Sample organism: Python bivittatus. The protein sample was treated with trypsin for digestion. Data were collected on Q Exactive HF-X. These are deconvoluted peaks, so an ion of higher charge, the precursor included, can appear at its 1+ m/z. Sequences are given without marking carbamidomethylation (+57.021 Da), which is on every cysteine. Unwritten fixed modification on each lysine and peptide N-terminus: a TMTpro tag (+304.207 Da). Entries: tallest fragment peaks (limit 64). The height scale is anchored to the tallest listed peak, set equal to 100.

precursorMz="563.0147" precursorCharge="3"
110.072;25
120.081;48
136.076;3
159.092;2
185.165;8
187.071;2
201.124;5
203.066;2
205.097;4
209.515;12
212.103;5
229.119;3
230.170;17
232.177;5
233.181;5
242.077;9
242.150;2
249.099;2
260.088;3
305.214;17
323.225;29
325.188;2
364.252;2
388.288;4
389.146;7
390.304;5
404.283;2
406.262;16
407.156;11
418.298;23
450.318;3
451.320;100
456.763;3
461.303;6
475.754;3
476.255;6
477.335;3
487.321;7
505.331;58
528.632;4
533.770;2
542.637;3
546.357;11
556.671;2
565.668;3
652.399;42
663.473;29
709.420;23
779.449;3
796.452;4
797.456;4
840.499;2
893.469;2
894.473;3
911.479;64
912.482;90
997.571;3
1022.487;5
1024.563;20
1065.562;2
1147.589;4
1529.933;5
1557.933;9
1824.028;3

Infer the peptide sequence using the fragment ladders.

Taking the precursor at m/z 563.0147 with its charge of 3+, we get a neutral mass of 1686.022 Da.

The b ladder begins at 1.007 (a proton) and is read from the N-terminus:
b1 406.262: +405.255 = T with the terminal +304.21
b2 505.331: +99.069 = V
b3 652.399: +147.068 = F
b4 709.420: +57.021 = G
b5 796.452: +87.032 = S
b6 911.479: +115.027 = D
b7 1024.563: +113.084 = L/I
The gap from the last b ion to the whole peptide (MH+, less water) is 644.46, which corresponds to residues left unassigned

So far the sequence reads TVFGSDL[644.46], with masses in place of the unread parts. Mass does not tell L from I, so L stands for either.

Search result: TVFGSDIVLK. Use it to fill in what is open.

644.46: VLK(+304.21), 644.455 by calculation
The peptide's calculated mass is 1686.021 Da.

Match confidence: 99%
Annotation: 120.081 is Imm-F, 201.124 is int. DI-CO, 203.066 is int. SD, 205.097 is int. FG, 229.119 is int. DI, 242.077 is int. GSD-H2O, 260.088 is int. GSD, 305.214 is whole tag, 406.262 is b1, 407.156 is int. FGSD, 451.320 is y1, 477.335 is a2, 487.321 is b2-H2O, 505.331 is b2, 652.399 is b3, 663.473 is y3, 709.420 is b4, 796.452 is b5, 797.456 is b5 M+1, 893.469 is b6-H2O, 911.479 is b6, 1024.563 is b7